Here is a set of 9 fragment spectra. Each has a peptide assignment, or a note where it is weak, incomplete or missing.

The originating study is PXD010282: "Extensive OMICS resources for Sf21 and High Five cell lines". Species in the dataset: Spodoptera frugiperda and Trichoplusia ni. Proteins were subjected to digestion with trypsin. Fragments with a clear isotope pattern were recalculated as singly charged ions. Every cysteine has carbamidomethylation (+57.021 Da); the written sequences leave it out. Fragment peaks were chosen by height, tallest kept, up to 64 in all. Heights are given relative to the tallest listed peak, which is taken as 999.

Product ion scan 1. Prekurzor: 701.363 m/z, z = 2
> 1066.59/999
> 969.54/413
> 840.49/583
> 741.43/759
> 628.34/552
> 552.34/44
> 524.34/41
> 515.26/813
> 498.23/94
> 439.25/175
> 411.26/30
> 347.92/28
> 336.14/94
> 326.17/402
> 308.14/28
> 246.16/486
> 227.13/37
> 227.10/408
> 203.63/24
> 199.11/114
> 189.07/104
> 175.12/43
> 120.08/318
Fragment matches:
120.08,F immonium
175.12,y1
189.07,b2
199.11,int PE-CO
227.10,int PE
246.16,y2
308.14,a3
326.17,int PEV
336.14,b3
439.25,int PEVI
498.23,y5-NH3
515.26,y5
552.34,int PEVIL
628.34,y6
741.43,y7
840.49,y8
969.54,y9
1066.59,y10
Candidate: MGFPEVILPGDAR [very high, 99%]
Elemental formula: C63H100N16O18S; Intensity explained: 98%; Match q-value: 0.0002; Order not fixed by the main ion series: M1-G2, P9-D11

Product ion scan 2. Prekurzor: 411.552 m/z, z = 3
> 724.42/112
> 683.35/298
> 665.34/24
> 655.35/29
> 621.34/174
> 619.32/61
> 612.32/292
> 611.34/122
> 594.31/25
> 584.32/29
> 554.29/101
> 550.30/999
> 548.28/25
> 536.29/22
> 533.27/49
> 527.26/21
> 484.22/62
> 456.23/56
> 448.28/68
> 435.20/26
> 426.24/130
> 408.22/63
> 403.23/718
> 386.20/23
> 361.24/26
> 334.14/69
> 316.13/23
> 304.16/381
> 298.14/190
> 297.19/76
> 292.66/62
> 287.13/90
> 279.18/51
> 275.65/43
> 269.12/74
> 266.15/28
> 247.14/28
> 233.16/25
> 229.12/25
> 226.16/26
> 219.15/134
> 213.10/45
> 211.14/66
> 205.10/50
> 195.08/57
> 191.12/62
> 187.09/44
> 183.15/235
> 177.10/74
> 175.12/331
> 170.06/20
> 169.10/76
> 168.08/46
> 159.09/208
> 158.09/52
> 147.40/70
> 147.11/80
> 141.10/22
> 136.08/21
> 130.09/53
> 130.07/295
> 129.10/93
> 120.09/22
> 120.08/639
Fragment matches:
120.08,F immonium
141.10,int PA-CO
158.09,y1-NH3
159.09,W immonium
169.10,int PA
175.12,y1
219.15,int FV-CO
226.16,b2
229.12,int VE
247.14,int FV
275.65,y4++
279.18,b3-H2O
287.13,y2-NH3
297.19,b3
298.14,int PAE
304.16,y2
316.13,int EW
386.20,y3-NH3
403.23,y3
408.22,b4-H2O
426.24,b4
484.22,int PAEW
533.27,y4-NH3
550.30,y4
584.32,a5
612.32,b5
621.34,y5
665.34,b6-H2O
683.35,b6
Candidate: KPAEWAFVER [very high, 99%]
Elemental formula: C58H85N15O15; Intensity explained: 70%; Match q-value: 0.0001; Order not fixed by the main ion series: K1-P2

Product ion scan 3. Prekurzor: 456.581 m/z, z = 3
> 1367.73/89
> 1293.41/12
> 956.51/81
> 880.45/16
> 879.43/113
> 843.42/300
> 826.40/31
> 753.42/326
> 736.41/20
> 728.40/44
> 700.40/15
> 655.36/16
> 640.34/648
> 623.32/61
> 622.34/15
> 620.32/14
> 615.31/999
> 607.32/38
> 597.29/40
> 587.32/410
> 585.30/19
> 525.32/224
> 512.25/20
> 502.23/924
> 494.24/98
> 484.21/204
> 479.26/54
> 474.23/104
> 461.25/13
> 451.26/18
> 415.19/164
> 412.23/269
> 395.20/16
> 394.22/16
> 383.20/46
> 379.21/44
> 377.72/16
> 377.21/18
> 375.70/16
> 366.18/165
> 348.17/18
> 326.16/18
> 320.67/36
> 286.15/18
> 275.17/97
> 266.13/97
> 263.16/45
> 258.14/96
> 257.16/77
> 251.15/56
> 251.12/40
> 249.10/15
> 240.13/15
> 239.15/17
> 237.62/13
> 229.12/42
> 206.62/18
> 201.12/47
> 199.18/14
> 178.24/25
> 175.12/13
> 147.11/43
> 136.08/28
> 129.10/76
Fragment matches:
129.10,y1-H2O
147.11,y1
201.12,int SL
206.62,y3++
229.12,int LD
251.15,int LH
257.16,y2-H2O
258.14,y2-NH3
263.16,y4++
266.13,int HQ
275.17,y2
286.15,b2
320.67,y5++
366.18,int DLH
379.21,int LHQ
394.22,y3-H2O
395.20,y3-NH3
412.23,y3
415.19,b3
474.23,a4
479.26,int LDLH
484.21,b4-H2O
494.24,int DLHQ
502.23,b4
525.32,y4
587.32,a5
615.31,b5
622.34,y5-H2O
623.32,y5-NH3
640.34,y5
700.40,a6
728.40,b6
753.42,y6
826.40,b7-NH3
843.42,b7
956.51,b8
1367.73,prec
Candidate: REESLLDLHQK [very high, 99%]
Elemental formula: C58H98N18O20; Intensity explained: 90%; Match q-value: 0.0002; Order not fixed by the main ion series: R1-E2

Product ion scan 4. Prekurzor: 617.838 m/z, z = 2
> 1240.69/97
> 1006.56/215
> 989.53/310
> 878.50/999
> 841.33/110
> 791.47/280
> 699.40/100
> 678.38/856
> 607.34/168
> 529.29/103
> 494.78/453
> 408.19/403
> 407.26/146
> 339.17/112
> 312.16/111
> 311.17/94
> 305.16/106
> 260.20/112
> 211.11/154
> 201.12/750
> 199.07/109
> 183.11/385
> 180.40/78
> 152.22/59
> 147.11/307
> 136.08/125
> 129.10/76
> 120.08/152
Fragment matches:
120.08,F immonium
129.10,y1-H2O
147.11,y1
201.12,a2
211.11,b2-H2O
260.20,y2
339.17,b3-H2O
407.26,y3
494.78,y9-H2O++
607.34,y5
678.38,y6
791.47,y7
878.50,y8
989.53,y9-NH3
1006.56,y9
Candidate: EVQSLAAEFLK [very high, 99%]
Elemental formula: C56H91N13O18; Intensity explained: 73%; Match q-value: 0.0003; Order not fixed by the main ion series: E1-V2, A7-E8

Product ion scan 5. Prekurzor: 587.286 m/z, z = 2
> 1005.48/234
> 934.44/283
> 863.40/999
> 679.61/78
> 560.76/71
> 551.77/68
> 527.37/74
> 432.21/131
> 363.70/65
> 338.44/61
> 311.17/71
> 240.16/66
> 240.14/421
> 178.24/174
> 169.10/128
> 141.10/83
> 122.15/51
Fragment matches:
141.10,a2
169.10,b2
240.14,b3
311.17,b4
432.21,y7++
551.77,y10++
863.40,y7
934.44,y8
1005.48,y9
Candidate: APAAPEGYQNR [high, 90%]
Elemental formula: C50H76N16O17; Intensity explained: 79%; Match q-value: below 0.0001; Order not fixed by the main ion series: P5-R11

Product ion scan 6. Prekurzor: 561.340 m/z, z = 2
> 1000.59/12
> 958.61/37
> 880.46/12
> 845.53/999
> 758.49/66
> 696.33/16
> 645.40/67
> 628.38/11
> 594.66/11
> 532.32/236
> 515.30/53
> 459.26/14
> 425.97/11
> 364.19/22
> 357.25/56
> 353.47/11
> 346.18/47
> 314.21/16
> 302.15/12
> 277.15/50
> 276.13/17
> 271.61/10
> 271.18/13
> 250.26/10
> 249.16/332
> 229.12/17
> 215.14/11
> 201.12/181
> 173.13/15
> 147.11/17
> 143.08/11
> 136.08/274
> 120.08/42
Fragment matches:
120.08,F immonium
136.08,Y immonium
173.13,int IS-CO
201.12,int IS
249.16,a2
271.18,y2-NH3
277.15,b2
314.21,int ISL
346.18,b3-H2O
364.19,b3
459.26,b4-H2O
515.30,y4-NH3
532.32,y4
628.38,y5-NH3
645.40,y5
758.49,y6
845.53,y7
958.61,y8
Candidate: YISLLPFLR [very high, 99%]
Elemental formula: C56H88N12O12; Intensity explained: 91%; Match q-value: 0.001; Order not fixed by the main ion series: P6-R9

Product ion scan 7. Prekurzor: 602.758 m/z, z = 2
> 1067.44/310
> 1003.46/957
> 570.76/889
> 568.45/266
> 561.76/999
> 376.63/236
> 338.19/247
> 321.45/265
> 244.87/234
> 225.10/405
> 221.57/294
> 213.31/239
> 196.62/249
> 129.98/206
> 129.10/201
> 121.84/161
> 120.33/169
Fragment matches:
225.10,b2
570.76,prec-CH4SO++
1067.44,y9
Candidate: HSEM(+15.99)SDMVPR [very low, 35%]; else HSEMSDM(+15.99)VPR [very low, 20%]
Too few site-determining ions to place the modification firmly.

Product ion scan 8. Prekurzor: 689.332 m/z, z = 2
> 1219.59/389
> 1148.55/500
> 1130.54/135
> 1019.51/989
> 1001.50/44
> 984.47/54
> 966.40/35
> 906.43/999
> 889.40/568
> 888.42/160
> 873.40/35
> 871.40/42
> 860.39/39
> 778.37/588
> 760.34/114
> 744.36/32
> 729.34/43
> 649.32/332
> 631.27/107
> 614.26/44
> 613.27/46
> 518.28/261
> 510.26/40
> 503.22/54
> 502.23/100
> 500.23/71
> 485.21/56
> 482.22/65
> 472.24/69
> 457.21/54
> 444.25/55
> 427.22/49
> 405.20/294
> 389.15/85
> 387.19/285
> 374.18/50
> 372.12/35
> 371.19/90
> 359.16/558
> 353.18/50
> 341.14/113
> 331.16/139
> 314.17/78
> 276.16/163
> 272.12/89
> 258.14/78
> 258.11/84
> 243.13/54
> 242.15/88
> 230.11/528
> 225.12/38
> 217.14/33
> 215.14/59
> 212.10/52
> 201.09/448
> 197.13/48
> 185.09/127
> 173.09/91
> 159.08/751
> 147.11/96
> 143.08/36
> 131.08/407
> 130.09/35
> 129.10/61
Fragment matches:
129.10,y1-H2O
130.09,y1-NH3
131.08,a2
143.08,int AA
147.11,y1
159.08,b2
173.09,int AE-CO
201.09,int AE
212.10,b3-H2O
215.14,int EI-CO
225.12,int EI-H2O
230.11,b3
242.15,int IQ
243.13,int EI
272.12,int AAE
276.16,y2
314.17,int AEI
331.16,a4
341.14,b4-H2O
353.18,int EIQ-H2O
359.16,b4
371.19,int EIQ
374.18,int EMI
387.19,y3-H2O
389.15,int QEM
405.20,y3
444.25,a5
472.24,b5
500.23,int EIQE
502.23,int IQEM
510.26,y8++
518.28,y4
649.32,y5
729.34,b7
778.37,y6
860.39,b8
888.42,y7-H2O
889.40,y7-NH3
906.43,y7
1001.50,y8-H2O
1019.51,y8
1130.54,y9-H2O
1148.55,y9
1219.59,y10
Candidate: SAAEIQEMIEEK [very high, 99%]
Elemental formula: C57H96N14O23S; Intensity explained: 89%; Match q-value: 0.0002; Order not fixed by the main ion series: S1-A2

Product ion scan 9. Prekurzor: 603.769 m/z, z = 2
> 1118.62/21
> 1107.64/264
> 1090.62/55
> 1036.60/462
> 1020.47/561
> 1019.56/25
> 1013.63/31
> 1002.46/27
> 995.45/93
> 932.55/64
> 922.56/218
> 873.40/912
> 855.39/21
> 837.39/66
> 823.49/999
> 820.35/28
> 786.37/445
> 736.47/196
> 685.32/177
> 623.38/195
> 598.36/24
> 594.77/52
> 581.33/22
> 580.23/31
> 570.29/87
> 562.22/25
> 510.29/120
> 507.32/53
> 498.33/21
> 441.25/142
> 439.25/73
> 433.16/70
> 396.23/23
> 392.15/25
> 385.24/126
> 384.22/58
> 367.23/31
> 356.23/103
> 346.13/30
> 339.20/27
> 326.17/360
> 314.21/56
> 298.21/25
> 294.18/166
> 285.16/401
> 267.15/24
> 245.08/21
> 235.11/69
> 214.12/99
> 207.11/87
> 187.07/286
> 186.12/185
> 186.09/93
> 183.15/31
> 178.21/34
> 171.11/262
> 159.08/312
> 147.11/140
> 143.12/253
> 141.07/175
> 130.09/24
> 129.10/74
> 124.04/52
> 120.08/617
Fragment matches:
120.08,F immonium
129.10,y1-H2O
130.09,y1-NH3
147.11,y1
159.08,a2
187.07,b2
207.11,int FS-CO
235.11,int FS
245.08,int DE
294.18,y2
392.15,int DEF
433.16,int STDE
441.25,y3
570.29,y4
594.77,prec-H2O++
685.32,y5
786.37,y6
855.39,y7-H2O
873.40,y7
1002.46,y8-H2O
1020.47,y8
Candidate: GEFSTDEFFK [very high, 99%]
Elemental formula: C56H75N11O19; Intensity explained: 44%; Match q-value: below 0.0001; Order not fixed by the main ion series: G1-E2